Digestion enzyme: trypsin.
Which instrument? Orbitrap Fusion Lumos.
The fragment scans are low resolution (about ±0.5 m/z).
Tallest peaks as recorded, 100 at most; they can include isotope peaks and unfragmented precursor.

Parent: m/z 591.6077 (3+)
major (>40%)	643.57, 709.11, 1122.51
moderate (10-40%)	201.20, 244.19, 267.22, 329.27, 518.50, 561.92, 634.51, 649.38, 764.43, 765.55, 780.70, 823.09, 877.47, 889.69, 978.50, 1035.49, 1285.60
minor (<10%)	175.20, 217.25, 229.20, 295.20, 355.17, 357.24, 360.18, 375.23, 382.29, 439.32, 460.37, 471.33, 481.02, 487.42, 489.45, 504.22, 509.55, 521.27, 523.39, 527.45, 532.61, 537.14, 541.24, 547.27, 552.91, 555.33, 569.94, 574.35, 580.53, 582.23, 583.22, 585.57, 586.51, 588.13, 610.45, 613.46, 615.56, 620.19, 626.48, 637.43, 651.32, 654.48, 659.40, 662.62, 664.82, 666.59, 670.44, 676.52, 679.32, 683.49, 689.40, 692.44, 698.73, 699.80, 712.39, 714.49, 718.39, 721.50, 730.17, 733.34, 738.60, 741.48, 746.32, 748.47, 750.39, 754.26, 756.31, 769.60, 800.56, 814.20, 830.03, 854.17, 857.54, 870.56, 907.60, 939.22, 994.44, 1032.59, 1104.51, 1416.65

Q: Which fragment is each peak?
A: 489.45 y3 | 649.38 y4 | 764.43 y5 | 877.47 y6 | 978.50 y7 | 1035.49 y8 | 518.50 y8++ | 1122.51 y9 | 561.92 y9++ | 1285.60 y10 | 643.57 y10++ | 1416.65 y11 | 709.11 y11++ | 823.09 y13++ | 244.19 b3 | 357.24 b4 | 651.32 b6 | 471.33 y3-H2O | 746.32 y5-H2O | 552.91 y9-H2O++ | 756.31 y12-H2O++ | 329.27 a4 | 634.51 y10-H2O++ or b12-NH3++ | 585.57 prec-H2O+++

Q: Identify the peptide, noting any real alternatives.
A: GADIMYSGTIDC(cam)WRK (confident, 99%)

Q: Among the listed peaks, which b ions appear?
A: b3, b4 and b6.

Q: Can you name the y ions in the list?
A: y3, y4, y5, y6, y7, y8, y9, y10, y11 and y13.

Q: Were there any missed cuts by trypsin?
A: Cleavage was missed after R14, for a total of 1.